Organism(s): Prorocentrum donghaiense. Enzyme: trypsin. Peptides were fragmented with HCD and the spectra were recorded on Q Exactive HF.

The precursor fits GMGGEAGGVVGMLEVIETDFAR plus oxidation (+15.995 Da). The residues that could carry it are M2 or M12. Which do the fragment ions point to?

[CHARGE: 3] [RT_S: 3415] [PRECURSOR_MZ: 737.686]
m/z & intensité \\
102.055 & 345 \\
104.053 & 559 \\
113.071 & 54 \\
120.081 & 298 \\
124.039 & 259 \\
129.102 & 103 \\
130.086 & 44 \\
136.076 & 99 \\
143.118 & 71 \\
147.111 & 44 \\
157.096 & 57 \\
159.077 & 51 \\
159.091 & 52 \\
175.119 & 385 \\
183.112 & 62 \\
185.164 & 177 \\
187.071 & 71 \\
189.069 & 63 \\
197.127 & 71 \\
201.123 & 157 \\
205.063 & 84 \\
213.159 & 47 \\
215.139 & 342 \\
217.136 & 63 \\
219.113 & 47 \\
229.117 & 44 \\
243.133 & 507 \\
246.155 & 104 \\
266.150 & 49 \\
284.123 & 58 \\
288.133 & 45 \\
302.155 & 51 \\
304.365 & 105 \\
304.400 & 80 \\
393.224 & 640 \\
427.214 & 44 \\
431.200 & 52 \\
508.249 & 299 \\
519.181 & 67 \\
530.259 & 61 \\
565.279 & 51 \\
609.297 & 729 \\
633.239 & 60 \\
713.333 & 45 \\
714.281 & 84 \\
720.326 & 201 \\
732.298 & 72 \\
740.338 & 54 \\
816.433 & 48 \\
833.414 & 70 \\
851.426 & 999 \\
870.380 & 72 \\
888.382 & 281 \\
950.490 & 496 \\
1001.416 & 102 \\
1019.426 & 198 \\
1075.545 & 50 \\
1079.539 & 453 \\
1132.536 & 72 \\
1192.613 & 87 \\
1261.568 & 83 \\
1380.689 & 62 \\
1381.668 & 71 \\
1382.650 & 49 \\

GM(ox)GGEAGGVVGMLEVIETDFAR, modified at M2. A modification at M2 accounts for b2 at 205.063, b9 at 732.298 and b11 at 888.382, whereas one at M12 does not.

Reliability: confident, 99%
Fragment matches:
imm(E): 102.06
imm(M): 104.05
imm(F): 120.08
int GV-CO: 129.10
int GV: 157.10
int GE-CO: 159.08
y1: 175.12
int VI-CO: 185.16
int GE: 187.07
int GM: 189.07
int EV-CO: 201.12
b2: 205.06
int VI: 213.16
int LE-CO: 215.14
int FA: 219.11
int EV: 229.12
int LE: 243.13
y2: 246.16
int GML: 302.16
y3: 393.22
y4: 508.25
b6: 519.18
y5: 609.30
b8: 633.24
b9-H2O: 714.28
y6-H2O: 720.33
b9: 732.30
y7-H2O: 833.41
y7: 851.43
b11-H2O: 870.38
b11: 888.38
y8: 950.49
b12-H2O: 1001.42
b12: 1019.43
y9: 1079.54
y10: 1192.61
b14: 1261.57
y12: 1380.69